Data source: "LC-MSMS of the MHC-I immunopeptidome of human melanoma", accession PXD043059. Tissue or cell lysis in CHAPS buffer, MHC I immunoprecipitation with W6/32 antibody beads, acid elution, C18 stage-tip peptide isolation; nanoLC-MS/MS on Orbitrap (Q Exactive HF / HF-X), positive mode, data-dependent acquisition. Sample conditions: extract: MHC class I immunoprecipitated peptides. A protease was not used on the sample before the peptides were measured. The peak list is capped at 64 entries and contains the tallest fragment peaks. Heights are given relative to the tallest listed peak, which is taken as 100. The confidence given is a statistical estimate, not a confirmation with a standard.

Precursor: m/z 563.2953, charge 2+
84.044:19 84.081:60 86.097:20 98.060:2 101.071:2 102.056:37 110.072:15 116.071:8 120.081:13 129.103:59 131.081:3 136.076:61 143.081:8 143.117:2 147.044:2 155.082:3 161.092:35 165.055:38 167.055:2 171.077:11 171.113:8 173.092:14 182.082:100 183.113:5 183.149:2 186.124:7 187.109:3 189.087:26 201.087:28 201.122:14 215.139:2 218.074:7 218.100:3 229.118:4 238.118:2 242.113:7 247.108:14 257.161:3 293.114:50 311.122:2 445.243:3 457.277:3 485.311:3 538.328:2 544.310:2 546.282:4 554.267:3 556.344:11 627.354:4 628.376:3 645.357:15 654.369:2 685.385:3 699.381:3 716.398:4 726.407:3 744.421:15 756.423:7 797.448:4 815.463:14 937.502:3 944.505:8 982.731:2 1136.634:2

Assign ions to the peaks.
182.082 y1+ +Y
311.122 y2+ +E
937.502 y9+
189.087 b2+ +TS
445.243 b5+ +AGK
546.282 b6+ +T
645.357 b7+ +V
744.421 b8+ +V
815.463 b9+ +A
944.505 b10+ +E
293.114 y2-H2O+
171.077 b2-H2O+
242.113 b3-H2O+
627.354 b7-H2O+
726.407 b8-H2O+
797.448 b9-H2O+
161.092 a2+
143.117 internal VA-CO
171.113 internal VA
173.092 internal AE-CO
183.113 internal TV-H2O
186.124 internal GK
201.087 internal AE
201.122 internal TV
257.161 internal AGK
84.044 E-H2O immonium
84.081 K-NH3 immonium
102.056 E immonium
136.076 Y immonium

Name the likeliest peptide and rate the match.
TSAGKTVVAEY
Certainty: secure

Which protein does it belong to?
Superkiller complex protein 2 (SKIC2, Q15477), residues 334 to 344.